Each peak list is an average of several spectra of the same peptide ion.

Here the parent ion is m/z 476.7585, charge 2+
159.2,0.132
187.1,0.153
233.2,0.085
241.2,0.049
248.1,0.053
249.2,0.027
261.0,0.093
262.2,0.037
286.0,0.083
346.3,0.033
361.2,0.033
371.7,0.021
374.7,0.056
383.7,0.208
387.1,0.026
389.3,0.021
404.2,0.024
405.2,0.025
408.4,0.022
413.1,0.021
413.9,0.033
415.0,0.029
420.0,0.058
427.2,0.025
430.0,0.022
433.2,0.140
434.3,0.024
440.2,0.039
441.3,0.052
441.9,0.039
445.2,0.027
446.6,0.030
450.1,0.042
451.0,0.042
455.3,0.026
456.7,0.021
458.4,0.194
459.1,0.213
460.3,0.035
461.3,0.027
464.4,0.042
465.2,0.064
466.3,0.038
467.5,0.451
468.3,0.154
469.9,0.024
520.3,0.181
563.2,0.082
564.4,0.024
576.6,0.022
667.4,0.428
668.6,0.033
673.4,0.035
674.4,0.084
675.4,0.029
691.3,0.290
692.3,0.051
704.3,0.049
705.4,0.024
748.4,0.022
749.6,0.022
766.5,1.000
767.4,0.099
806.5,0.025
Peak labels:
667.4: y6
766.5: y7 +V
383.7: y7(2+)
187.1: b2 +SV
806.5: b8
748.4: y7-18
159.2: a2
433.2: y4 or b4
520.3: y5 or b5
467.5: precursor-18(2+)
668.6: y6 M+1
767.4: y7 M+1
Possible peptides:
#1 SVVFSGTQK | fairly confident, 95%
Formula: C42H69N11O14; Calculated monoisotopic mass: 951.5025 Da; Cleavages seen: 3 of 8; Protein match: Putative ATP-dependent RNA helicase C550.03c (SPCC550.03c, O59801); Protein positions: 659-667; Protein's organism: Schizosaccharomyces pombe; Order not fixed by the main ion series: S1-V2, F4-Q8

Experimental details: The sample is from Schizosaccharomyces pombe. Method used for fragmentation: CID. Low-resolution MS/MS; allow 0.5 m/z on fragment masses.